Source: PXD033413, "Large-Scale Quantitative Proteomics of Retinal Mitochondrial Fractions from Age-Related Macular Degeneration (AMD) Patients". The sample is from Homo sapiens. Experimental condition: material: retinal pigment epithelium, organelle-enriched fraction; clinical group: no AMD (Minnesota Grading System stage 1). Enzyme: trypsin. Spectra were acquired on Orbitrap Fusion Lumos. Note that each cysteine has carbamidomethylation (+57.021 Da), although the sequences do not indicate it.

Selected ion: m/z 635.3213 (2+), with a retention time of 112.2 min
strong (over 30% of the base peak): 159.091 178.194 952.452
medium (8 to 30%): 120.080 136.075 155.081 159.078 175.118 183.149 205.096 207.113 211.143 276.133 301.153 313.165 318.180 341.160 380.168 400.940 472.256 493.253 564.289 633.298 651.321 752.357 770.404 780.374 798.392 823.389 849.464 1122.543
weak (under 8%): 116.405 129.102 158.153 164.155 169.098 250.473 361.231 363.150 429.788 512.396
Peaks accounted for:
120.080  F immonium
155.081  int(PG)
159.078  int(AS)
159.091  W immonium
318.180  y2
341.160  int(PGW)
380.168  b3
472.256  y4
493.253  b4
564.289  b5
651.321  b6
780.374  b7-H2O
798.392  b7
952.452  b9
Sequence: NQHLASFPGWL (99%)
PTMs: none; Formula: C60H84N16O15; Theoretical neutral mass: 1268.6302 Da; Intensity explained: 53%; Bond coverage: 6 of 10; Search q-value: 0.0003; Source protein: FYVE and coiled-coil domain-containing protein 1 (FYCO1, Q9BQS8); Residues: 362-372; Organism: Homo sapiens; Observed mass: 1268.628 Da; Specificity: one end was not made by the enzyme; Residues whose order the peaks leave open: N1-H3, P8-G9, W10-L11